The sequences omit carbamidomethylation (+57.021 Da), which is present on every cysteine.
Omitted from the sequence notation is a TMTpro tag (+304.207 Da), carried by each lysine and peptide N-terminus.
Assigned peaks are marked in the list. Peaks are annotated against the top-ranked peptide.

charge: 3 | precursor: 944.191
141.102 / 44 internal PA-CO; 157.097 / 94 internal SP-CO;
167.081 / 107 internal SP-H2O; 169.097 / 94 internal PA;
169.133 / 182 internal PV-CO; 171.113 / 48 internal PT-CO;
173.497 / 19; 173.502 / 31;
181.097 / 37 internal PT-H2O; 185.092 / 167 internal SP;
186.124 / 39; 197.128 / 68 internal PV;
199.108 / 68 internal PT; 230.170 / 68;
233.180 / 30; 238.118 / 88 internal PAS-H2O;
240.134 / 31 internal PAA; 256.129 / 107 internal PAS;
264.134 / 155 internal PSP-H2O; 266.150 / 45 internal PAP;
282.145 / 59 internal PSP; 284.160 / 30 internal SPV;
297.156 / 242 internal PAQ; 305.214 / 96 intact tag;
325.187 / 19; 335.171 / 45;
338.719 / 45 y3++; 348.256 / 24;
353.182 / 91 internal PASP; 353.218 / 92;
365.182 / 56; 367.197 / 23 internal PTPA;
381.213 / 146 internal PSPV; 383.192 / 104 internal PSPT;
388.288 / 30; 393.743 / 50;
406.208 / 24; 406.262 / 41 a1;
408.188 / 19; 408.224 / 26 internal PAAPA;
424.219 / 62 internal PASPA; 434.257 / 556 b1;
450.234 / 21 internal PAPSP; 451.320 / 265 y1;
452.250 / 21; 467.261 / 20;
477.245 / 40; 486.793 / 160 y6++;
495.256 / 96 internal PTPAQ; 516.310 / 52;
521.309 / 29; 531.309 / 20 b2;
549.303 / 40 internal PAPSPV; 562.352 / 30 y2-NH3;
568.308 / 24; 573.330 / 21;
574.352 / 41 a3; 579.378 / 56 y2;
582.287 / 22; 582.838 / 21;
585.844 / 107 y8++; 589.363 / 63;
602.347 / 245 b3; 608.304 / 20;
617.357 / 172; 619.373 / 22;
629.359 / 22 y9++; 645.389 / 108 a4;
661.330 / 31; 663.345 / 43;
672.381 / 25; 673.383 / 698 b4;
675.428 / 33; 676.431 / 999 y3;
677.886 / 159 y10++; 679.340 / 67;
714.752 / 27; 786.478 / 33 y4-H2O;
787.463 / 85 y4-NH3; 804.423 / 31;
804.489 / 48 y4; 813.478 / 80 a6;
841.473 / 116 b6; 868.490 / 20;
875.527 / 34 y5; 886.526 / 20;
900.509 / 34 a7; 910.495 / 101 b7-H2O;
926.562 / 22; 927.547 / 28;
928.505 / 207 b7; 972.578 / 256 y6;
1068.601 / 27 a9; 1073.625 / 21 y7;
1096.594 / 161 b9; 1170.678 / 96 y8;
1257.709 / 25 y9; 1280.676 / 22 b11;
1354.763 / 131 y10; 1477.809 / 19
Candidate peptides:
  EPAAPASPAPSPVPSPTPAQPQK - confident, 99%
Modifications: only the fixed ones
Explained intensity: 84%
Bonds covered: 18 of 22
Source protein: MAP7 domain-containing protein 1 (Map7d1, A0A8I5ZM56)
Position in protein: 538-560
Observed mass: 2829.551 Da
Residues the ladder does not order: P5-A6, P8-A9, P10-S11, P12-V13

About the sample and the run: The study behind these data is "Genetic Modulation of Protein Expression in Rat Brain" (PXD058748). The sample was sourced from Rattus norvegicus. The proteins had been digested by trypsin. Precursors were fragmented using HCD; instrument: Orbitrap Fusion.